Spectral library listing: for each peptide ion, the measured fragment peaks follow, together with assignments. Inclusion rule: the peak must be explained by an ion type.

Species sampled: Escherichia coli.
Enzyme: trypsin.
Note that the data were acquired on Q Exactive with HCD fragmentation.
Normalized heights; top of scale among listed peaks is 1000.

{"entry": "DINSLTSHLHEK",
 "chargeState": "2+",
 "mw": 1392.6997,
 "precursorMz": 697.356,
 "mz": [1165.595,1148.572,1147.586,1051.551,1033.540,981.495,964.516,851.435,833.427,750.387,688.843,663.358,583.301,574.791,574.295,526.299,525.262,482.767,475.238,439.229,430.192,426.218,413.215,412.182,395.202,380.192,343.160,338.182,326.143,325.150,315.165,276.154,267.108,258.144,251.150,249.099,239.113,229.118,228.133,225.098,202.082,201.123,184.072,174.087,147.113,130.086,129.102,110.071],
 "intensity": [105,36,19,107,22,23,91,247,35,128,18,75,69,30,21,103,21,20,19,59,81,16,258,116,29,32,111,33,40,28,44,95,102,109,67,21,16,239,31,21,130,1000,53,52,74,62,117,120],
 "ion": ["y10","y10-NH3","y10-H2O","y9","y9-H2O","b9","y8","y7","y7-H2O","y6","precursor-NH3^2+","y5","y10^2+","y10-NH3^2+","y10-H2O^2+","y4","b5-H2O","y8^2+","int SHLH","int LTSH","b4","y7^2+","y3","b4-H2O","y3-H2O","int LHE","b3","int SHL","int TSH","b3-H2O","a3","y2","int HE","y2-H2O","int HL","int HE-H2O","int HE-CO","b2","int IN","int SH","int NS","a2","int NS-H2O","int NS-CO","y1","y1-NH3","y1-H2O","imm. H"]}
Confidence: 99%